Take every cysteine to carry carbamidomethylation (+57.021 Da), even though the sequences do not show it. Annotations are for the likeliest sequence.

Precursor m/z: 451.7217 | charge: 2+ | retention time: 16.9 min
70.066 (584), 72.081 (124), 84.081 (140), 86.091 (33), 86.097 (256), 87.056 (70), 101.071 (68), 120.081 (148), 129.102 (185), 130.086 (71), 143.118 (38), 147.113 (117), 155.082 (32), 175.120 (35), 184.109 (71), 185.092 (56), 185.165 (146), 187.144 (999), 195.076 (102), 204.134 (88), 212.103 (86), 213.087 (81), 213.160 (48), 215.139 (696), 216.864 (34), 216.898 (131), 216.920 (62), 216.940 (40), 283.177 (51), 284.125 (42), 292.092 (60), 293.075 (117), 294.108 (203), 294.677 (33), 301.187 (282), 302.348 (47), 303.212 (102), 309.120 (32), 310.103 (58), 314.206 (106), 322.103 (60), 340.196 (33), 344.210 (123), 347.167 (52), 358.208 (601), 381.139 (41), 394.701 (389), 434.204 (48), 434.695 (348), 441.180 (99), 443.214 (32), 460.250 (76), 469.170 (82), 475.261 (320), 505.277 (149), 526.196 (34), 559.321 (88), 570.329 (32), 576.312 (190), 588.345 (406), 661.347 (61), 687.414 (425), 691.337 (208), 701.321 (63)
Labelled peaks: 147.113 (y1 +K), 204.134 (y2 +G), 301.187 (y3 +P), 358.208 (y4 +G), 505.277 (y5 +F), 576.312 (y6 +A), 691.337 (y7 +D), 394.701 (y8 2+ +P), 212.103 (b2 +NP), 129.102 (y1-H2O), 130.086 (y1-NH3), 283.177 (y3-H2O), 340.196 (y4-H2O), 195.076 (b2-NH3), 309.120 (b3-H2O), 310.103 (b3-NH3), 381.139 (b4-NH3), 87.056 (a1), 184.109 (a2), 284.125 (internal-PDA), 70.066 (imm P), 84.081 (imm K-NH3), 120.081 (imm F)
Putative IDs:
1. NPDAFGPGK	0.99
Formula: C40H59N11O13
Error: -0.6 ppm
Matched intensity: 39%
Bond coverage: 8 of 8
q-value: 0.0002
Neutral mass: 901.429 Da

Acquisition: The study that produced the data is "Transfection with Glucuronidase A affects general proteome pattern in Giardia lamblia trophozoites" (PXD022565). The biological material was derived from Giardia duodenalis assemblage B. Experimental condition: strain: WBC6; material: trophozoites; genotype: wild type (untransfected); medium: modified TYI-S-33. The enzyme used for digestion was trypsin. Run on Q Exactive HF, fragmented with HCD.